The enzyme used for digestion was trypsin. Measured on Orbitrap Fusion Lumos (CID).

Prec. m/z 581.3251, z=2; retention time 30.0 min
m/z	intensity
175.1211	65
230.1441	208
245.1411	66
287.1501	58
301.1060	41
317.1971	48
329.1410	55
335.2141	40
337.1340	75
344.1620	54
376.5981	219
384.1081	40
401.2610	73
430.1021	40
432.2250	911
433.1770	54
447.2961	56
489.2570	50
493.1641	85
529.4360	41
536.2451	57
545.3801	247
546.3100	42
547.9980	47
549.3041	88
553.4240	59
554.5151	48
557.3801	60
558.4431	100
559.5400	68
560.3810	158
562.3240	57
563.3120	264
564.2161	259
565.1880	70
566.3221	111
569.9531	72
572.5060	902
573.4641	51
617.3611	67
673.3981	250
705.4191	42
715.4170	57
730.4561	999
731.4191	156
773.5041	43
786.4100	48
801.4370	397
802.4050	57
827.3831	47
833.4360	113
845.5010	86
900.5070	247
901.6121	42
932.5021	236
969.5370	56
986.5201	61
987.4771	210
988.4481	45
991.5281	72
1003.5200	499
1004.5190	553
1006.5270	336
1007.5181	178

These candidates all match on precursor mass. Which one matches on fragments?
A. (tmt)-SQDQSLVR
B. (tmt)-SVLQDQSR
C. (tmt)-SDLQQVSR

(tmt)-SDLQQVSR (C).

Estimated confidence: high, 99%
Annotated peaks: y(1) at 175.1211, y(4) 2+ at 245.1411, y(5) at 617.3611, y(6) at 730.4561, b(1) at 317.1971, b(2) at 432.2250, b(4) at 673.3981, b(5) at 801.4370, b(6) at 900.5070, b(7)-H2O at 969.5370